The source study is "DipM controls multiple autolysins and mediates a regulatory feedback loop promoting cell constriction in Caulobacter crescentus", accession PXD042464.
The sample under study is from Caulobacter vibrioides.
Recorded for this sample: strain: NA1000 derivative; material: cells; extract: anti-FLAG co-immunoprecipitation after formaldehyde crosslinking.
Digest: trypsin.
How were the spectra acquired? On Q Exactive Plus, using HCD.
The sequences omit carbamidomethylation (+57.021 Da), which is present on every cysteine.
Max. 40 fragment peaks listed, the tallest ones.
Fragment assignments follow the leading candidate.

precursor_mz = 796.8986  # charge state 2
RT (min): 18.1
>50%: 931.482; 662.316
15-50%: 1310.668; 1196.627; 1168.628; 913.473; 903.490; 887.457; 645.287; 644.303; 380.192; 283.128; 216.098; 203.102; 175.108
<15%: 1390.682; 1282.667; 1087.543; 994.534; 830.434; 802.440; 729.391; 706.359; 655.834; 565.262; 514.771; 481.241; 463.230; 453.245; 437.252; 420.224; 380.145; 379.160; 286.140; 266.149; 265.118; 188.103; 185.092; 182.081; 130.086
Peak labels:
182.081  y1
283.128  y2
565.262  y5
662.316  y6
1087.543  y10
1390.682  y13
203.102  b2
830.434  b8
931.482  b9
514.771  b10 2+
1196.627  b12
1310.668  b13
655.834  b13 2+
706.359  b14 2+
265.118  y2-H2O
379.160  y3-H2O
380.145  y3-NH3
644.303  y6-H2O
645.287  y6-NH3
185.092  b2-H2O
286.140  b3-H2O
913.473  b9-H2O
175.108  a2
802.440  a8
903.490  a9
1168.628  a12
1282.667  a13
188.103  int NT-CO
216.098  int NT
266.149  int PPA
380.192  int PPAN
481.241  int PPANT
Suggested sequence: TTTTTRPATPPANTY
Reliability: high
PTMs: none
Precursor error: -1.0 ppm
Explained intensity: 91%
Bond coverage: 8 of 14
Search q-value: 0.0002
Protein: Cell division protein DipM (dipM, A0A0H3C9Q9)
Observed mass: 1591.783 Da
Specificity: one end was not made by the enzyme
Order not shown by the fragments: R6-A8, P11-A12